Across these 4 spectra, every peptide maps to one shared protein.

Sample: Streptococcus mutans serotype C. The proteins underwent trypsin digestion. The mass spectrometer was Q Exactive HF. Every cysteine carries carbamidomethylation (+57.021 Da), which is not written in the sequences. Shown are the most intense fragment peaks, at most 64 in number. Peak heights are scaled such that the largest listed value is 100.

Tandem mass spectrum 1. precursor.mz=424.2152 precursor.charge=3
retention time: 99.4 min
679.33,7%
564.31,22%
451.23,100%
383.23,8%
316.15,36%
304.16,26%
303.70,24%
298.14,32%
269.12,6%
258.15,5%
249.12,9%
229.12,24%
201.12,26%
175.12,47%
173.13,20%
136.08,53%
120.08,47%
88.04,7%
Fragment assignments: Imm-D (88.04), Imm-F (120.08), Imm-Y (136.08), y1+ (175.12), a2+ (201.12), b2+ (229.12), b3-H2O+ (298.14), y2+ (304.16), b3+ (316.15), y3+ (451.23), y4+ (564.31)
Call: IDSLYDIFER (99%)

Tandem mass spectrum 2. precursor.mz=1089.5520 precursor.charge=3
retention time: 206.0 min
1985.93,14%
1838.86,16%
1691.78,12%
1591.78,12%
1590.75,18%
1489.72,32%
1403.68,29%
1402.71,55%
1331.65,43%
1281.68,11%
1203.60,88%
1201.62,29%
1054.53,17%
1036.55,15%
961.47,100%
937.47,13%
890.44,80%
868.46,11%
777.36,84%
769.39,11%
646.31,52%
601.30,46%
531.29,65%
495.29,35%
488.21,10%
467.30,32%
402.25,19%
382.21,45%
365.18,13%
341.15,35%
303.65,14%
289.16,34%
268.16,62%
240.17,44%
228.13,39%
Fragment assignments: b2+ (228.13), LPG internal (268.16), y2+ (289.16), PQD internal (341.15), b4-NH3+ (365.18), b4+ (382.21), y3+ (402.25), a5+ (467.30), PQDF internal (488.21), b5+ (495.29), y4+ (531.29), PQDFL internal (601.30), y5+ (646.31), y6+ (777.36), y7+ (890.44), y8+ (961.47), y10+ (1203.60), b12+ (1281.68), y11+ (1331.65), y12+ (1402.71), y13+ (1489.72), y14+ (1590.75), y16+ (1838.86), y17+ (1985.93)
Call: NLPGIPQDFLSVFFTTSAQLEALMDELNR (99%)

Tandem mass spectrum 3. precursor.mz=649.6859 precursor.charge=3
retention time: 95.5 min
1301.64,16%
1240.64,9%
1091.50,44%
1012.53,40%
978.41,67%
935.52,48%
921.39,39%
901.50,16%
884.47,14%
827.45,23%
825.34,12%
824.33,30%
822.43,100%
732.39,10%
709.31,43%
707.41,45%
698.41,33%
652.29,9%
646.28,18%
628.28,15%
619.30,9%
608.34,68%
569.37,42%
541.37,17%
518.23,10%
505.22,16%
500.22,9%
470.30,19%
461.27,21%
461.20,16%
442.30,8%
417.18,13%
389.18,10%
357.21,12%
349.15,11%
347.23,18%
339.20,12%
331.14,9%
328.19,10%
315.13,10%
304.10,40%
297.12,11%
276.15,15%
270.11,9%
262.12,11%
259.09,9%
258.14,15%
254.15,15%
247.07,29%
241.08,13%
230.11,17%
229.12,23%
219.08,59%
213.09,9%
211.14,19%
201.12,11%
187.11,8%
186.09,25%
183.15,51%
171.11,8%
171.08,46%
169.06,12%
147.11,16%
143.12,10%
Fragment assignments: y1+ (147.11), EGQ-H2O internal (297.12), EGQ internal (315.13), DLV internal (328.19), FNS-H2O internal (331.14), b3-H2O+ (339.20), y3+ (347.23), FNS internal (349.15), b3+ (357.21), a4+ (442.30), y4+ (461.27), b4+ (470.30), a5+ (541.37), b5+ (569.37), y5+ (608.34), b6+ (698.41), y6+ (707.41), y7+ (822.43), b7+ (827.45), b8+ (884.47), y8+ (935.52), b9+ (1012.53), b11+ (1240.64)
Call: KLDLVEEGQLDVFNSLK (99%)
Probable second peptide in the scan: DMGLTQPILGPDGFNDEK, charge 3, m/z 649.64; its peaks: b2+ (247.07), y2+ (276.15), b3+ (304.10), b4+ (417.18), y4+ (505.22), b5+ (518.23), y5+ (652.29), y6+ (709.31), y8+ (921.39), y9+ (978.41), y10+ (1091.50), y12+ (1301.64)

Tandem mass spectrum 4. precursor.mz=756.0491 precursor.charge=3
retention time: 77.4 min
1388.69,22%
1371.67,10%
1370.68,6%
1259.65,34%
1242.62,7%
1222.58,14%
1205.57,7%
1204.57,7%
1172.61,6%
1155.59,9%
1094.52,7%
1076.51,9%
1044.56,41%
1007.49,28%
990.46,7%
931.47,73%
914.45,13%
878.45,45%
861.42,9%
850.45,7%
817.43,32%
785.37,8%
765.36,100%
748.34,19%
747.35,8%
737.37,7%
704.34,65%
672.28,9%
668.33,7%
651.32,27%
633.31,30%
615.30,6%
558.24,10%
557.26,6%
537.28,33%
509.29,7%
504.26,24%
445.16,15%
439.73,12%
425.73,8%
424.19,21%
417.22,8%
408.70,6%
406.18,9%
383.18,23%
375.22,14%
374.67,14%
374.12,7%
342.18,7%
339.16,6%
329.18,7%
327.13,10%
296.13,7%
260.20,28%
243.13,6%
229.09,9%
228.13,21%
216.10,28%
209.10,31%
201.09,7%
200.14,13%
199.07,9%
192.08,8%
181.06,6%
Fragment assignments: IN-CO internal (200.14), AE internal (201.09), b2+ (209.10), SQ internal (216.10), IN internal (228.13), NN internal (229.09), IE internal (243.13), y2+ (260.20), b3+ (296.13), SQI internal (329.18), INN internal (342.18), EED internal (374.12), b7-NH3++ (374.67), y3+ (375.22), b7++ (383.18), b4-H2O+ (406.18), b4+ (424.19), b8++ (439.73), AEED internal (445.16), y4+ (504.26), a5+ (509.29), b5+ (537.28), y5-H2O+ (615.30), y5+ (633.31), b6+ (651.32), b12++ (668.33), y6+ (704.34), a7+ (737.37), b7-H2O+ (747.35), b7-NH3+ (748.34), b7+ (765.36), y7+ (817.43), a8+ (850.45), b8-NH3+ (861.42), b8+ (878.45), y8-NH3+ (914.45), y8+ (931.47), b9-NH3+ (990.46), b9+ (1007.49), y9+ (1044.56), b10-H2O+ (1076.51), b10+ (1094.52), y10-NH3+ (1155.59), y10+ (1172.61), b11-H2O+ (1204.57), b11-H2O+ isotope (1205.57), b11+ (1222.58), y11-NH3+ (1242.62), y11+ (1259.65), y12-H2O+ (1370.68), y12-NH3+ (1371.67), y12+ (1388.69)
Call: AHSQINNIESQLNLAEEDIK (99%)

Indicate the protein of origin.
Septation ring formation regulator EzrA (ezrA, Q8DTQ3).

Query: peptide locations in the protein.
AHSQINNIESQLNLAEEDIK (106-125), IDSLYDIFER (294-303), KLDLVEEGQLDVFNSLK (394-410), NLPGIPQDFLSVFFTTSAQLEALMDELNR (441-469).

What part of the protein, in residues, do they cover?
The coverage comes to 76 of 574 residues, or 13%.